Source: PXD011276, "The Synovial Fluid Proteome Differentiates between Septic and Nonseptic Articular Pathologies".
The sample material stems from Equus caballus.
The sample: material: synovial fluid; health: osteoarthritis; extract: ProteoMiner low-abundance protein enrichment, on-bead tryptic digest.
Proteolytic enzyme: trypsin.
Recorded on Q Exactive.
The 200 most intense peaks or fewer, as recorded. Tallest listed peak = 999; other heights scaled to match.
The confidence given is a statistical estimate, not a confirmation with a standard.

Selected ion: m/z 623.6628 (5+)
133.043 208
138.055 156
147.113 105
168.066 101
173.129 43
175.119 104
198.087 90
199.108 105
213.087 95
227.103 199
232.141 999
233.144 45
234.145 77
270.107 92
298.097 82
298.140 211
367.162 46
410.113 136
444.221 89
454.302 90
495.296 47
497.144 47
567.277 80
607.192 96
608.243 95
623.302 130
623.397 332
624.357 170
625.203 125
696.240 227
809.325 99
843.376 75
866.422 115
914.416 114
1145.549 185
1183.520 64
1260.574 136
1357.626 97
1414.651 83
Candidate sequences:
1) C[Pyro-carbamidomethyl]EHSQALHC[Carbamidomethyl]HPEAC[Carbamidomethyl]GPDATC[Carbamidomethyl]VNRPDGR - 40%
Neutral mass: 3113.278 Da
Fragment annotation: {"133.043": "immonium C(cam)", "175.119": "y1", "199.108": "internal PE-CO", "213.087": "internal PD", "227.103": "internal PE", "232.141": "y2", "233.144": "y2 13C", "270.107": "internal GPD", "298.097": "internal HC[Carbamidomethyl]", "298.140": "internal PEA", "410.113": "b3", "444.221": "y4", "497.144": "b4", "607.192": "b5-H2O", "696.240": "b6", "809.325": "b7", "1145.549": "y10", "1260.574": "y11", "1357.626": "y12", "1414.651": "y13"}